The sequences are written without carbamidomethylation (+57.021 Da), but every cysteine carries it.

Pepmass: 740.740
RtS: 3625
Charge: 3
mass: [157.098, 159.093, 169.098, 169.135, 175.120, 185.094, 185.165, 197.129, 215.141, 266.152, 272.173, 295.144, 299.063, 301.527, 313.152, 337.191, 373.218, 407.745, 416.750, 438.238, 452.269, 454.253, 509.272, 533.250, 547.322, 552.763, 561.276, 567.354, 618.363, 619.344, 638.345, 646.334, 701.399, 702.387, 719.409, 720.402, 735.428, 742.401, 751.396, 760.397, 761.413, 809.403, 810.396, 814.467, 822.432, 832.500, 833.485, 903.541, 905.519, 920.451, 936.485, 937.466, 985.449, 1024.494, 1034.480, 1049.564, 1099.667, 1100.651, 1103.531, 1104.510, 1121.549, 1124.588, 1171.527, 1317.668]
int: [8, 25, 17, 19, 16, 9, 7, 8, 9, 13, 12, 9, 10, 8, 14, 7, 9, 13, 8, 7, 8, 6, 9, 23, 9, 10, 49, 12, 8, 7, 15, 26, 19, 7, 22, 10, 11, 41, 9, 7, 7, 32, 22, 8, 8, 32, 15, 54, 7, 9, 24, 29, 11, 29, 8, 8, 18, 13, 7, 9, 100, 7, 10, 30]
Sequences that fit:
1. APPAPALTLAPVPSQYLCTPR | almost certain, 99%
Chemical formula: C101H162N26O28S
Explained intensity: 70%
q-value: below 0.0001
From protein: Cadherin-16 (CDH16, O75309)
Residues: 659-679
Taxon: Homo sapiens
Precursor neutral mass: 2219.198 Da
Residues whose order the peaks leave open: A1-P2, P5-L7, P11-V12
Assignments: 157.10 (int(PS-CO)), 169.10 (b2), 169.14 (int(PV-CO)), 175.12 (y1), 185.09 (int(PS)), 197.13 (int(PV)), 215.14 (int(LT)), 266.15 (b3), 272.17 (y2), 295.14 (int(PSQ-H2O)), 313.15 (int(PSQ)), 337.19 (b4), 373.22 (y3), 509.27 (int(PVPSQ)), 533.25 (y4), 552.76 (y9-NH3++), 561.28 (y9++), 567.35 (int(PALTLA)), 618.36 (b7), 646.33 (y5), 701.40 (b8-H2O), 719.41 (b8), 742.40 (y13-H2O++), 751.40 (y13++), 809.40 (y6), 832.50 (b9), 903.54 (b10), 920.45 (y7-NH3), 937.47 (y7), 1024.49 (y8), 1099.67 (b12), 1103.53 (y9-H2O), 1104.51 (y9-NH3), 1121.55 (y9), 1317.67 (y11)

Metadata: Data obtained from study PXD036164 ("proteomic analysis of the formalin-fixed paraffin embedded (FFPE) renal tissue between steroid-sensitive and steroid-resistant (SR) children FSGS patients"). Sample source (organism): Homo sapiens. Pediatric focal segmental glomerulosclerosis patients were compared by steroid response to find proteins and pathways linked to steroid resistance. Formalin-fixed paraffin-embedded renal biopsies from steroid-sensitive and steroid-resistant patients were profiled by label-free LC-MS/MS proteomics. Recorded for this sample: material: kidney biopsy, formalin-fixed paraffin-embedded; clinical group: focal segmental glomerulosclerosis (children). Proteolysis was carried out with trypsin. Fragmentation: HCD; instrument: Q Exactive HF.